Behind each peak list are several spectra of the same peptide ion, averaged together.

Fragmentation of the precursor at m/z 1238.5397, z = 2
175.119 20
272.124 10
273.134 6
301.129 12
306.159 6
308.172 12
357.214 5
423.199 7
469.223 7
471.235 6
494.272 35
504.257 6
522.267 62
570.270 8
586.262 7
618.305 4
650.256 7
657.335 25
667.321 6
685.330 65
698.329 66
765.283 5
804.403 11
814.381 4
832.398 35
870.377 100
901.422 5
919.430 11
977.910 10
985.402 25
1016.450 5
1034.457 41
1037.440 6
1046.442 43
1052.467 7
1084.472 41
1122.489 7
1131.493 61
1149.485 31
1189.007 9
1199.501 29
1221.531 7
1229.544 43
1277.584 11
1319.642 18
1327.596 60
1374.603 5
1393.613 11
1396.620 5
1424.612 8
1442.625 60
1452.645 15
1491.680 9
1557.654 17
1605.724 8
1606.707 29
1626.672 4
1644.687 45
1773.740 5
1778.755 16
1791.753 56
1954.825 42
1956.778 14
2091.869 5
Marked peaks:
* 175.12 = y1+
* 306.16 = y2+
* 469.22 = y3+
* 570.27 = y4+
* 698.33 = y5+
* 870.38 = y7+
* 985.40 = y8+
* 1084.47 = y9+
* 1199.50 = y10+
* 1327.60 = y11+
* 1442.63 = y12+
* 1557.65 = y13+
* 1644.69 = y14+
* 1791.75 = y15+
* 1954.83 = y16+
* 977.91 = y16++
* 2091.87 = y17+
* 1046.44 = y17++
* 1131.49 = y19++
* 1189.01 = y20++
* 272.12 = b3+
* 522.27 = b5+
* 685.33 = b6+
* 832.40 = b7+
* 919.43 = b8+
* 1034.46 = b9+
* 1149.49 = b10+
* 1277.58 = b11+
* 1491.68 = b13+
* 1606.71 = b14+
* 1778.76 = b16+
* 1424.61 = y12-H2O+
* 1626.67 = y14-H2O+
* 1773.74 = y15-H2O+
* 1037.44 = y17-H2O++
* 1122.49 = y19-H2O++
* 504.26 = b5-H2O+
* 667.32 = b6-H2O+
* 814.38 = b7-H2O+
* 901.42 = b8-H2O+
* 1016.45 = b9-H2O+
* 1374.60 = b12-H2O+
* 494.27 = a5+
* 657.34 = a6+
* 804.40 = a7+
* 1229.54 = precursor-H2O++
* 273.13 = internal HY-CO
* 301.13 = internal HY
* 308.17 = internal GLH
* 423.20 = internal DGLH
* 471.24 = internal GLHY
Proposed sequence: VDGLHYFSDN(deam)KDVDGDQTYMR
ID confidence: 0.99
Elemental formula: C106H154N28O39S | Intensity explained: 92% | Bonds covered: 19 of 20 | Protein: Outer membrane porin C (ompC, P06996) | Order not shown by the fragments: G15-D16

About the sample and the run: The sample derives from Escherichia coli. Ion dissociation was performed by HCD.